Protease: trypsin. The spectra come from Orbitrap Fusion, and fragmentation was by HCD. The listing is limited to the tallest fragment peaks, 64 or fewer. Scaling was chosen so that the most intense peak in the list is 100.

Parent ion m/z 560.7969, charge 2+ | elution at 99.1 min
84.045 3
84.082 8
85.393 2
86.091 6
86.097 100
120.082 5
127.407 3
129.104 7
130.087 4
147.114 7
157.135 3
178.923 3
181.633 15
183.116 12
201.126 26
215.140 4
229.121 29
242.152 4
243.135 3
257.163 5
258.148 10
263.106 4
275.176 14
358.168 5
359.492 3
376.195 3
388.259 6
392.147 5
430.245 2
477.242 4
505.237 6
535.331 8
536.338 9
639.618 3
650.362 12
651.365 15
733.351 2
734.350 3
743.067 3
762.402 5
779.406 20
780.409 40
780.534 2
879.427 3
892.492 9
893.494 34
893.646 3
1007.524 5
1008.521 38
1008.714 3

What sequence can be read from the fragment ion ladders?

The neutral mass is 1119.579 Da for the 2+ precursor at m/z 560.7969.

The y ions, taken from the C-terminus, build up from water plus a proton (19.018):
y1 147.114: +128.096 = K
y2 275.176: +128.062 = Q
y3 388.259: +113.083 = L/I
y4 535.331: +147.072 = F
y5 650.362: +115.031 = D
y6 779.406: +129.044 = E
y7 892.492: +113.086 = L/I
y8 1007.524: +115.032 = D
Going from the last y ion to the whole peptide (MH+): 113.06 = L/I

b series (read from the N-terminus; start 1.007, a proton):
b2 229.121: +228.114 = a mass that would fit D + L/I, or E + V
b(n) 733.351: +504.230 = an unassigned stretch
What remains between the final b ion and the whole peptide (MH+, less water)? 369.22 = an unassigned stretch

Peptide match LDIEDFLQK; calc. mass 1119.581 Da. The mass differences alone cannot distinguish L from I.

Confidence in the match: 0.99
Identified fragments: imm E-H2O (84.045); imm K-NH3 (84.082); imm L/I (86.097); imm F (120.082); y1-H2O (129.104); y1-NH3 (130.087); y1 (147.114); a2 (201.126); b2 (229.121); internal-LQ (242.152); y2-H2O (257.163); y2-NH3 (258.148); internal-DF (263.106); y2 (275.176); internal-DIE (358.168); internal-DFL (376.195); y3 (388.259); internal-IEDF (505.237); y4 (535.331); y5 (650.362); b6 (733.351); y6 (779.406); y7 (892.492); y8 (1007.524)